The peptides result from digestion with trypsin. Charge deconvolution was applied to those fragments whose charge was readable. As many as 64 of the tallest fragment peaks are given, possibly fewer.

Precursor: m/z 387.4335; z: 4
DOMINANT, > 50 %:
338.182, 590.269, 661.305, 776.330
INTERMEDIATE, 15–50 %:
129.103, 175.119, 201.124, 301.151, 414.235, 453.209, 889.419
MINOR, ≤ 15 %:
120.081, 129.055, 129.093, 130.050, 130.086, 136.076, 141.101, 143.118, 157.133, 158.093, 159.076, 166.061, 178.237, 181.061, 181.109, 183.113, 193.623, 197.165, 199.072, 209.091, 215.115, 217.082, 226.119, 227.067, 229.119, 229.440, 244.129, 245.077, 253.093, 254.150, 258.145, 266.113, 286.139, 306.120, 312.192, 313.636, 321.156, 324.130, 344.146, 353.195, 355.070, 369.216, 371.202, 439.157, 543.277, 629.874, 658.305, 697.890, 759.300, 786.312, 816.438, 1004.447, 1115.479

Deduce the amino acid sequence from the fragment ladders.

The precursor m/z of 387.4335 at charge 4+ translates to a neutral mass of 1545.705 Da.

y ladder (C-terminus first), start = water + proton (19.018):
y1 175.119: +156.101 = R
y2 338.182: +163.063 = Y
y3 453.209: +115.027 = D
y4 590.269: +137.060 = H
y5 661.305: +71.036 = A
y6 776.330: +115.025 = D
y7 889.419: +113.089 = L/I
y8 1004.447: +115.028 = D
Beyond the last y ion, up to the whole peptide (MH+): 542.27 = residues left unassigned

Beginning at a proton (1.007), read the b ions from the N-terminus:
b2 244.129: +243.122 = a gap that fits D + K, or R + S (order open)
b3 301.151: +57.022 = G
b4 414.235: +113.084 = L/I
b5 543.277: +129.042 = E
b6 658.305: +115.028 = D

These steps get as far as <gap 243.122>GLEDLDAHDYR, leaving the gaps open. L is written for L/I.

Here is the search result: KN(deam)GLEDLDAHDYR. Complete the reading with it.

243.122: KN(deam), 243.122 by calculation
Peptide mass: 1545.706 Da (calculated).

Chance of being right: 0.99
Peak assignments:
136.076 imm Y
158.093 y1-NH3
175.119 y1
201.124 int. DL-CO
217.082 int. ED-CO
226.119 b2-H2O
227.067 int. ED-H2O
229.119 int. DL
244.129 b2
245.077 int. ED
253.093 int. HD
286.139 int. N(deam)GL
301.151 b3
321.156 y2-NH3
324.130 int. DAH
338.182 y2
344.146 int. DLD
414.235 b4
439.157 int. DAHD
453.209 y3
543.277 b5
590.269 y4
658.305 b6
661.305 y5
759.300 y6-NH3
776.330 y6
889.419 y7
1004.447 y8
1115.479 y9-H2O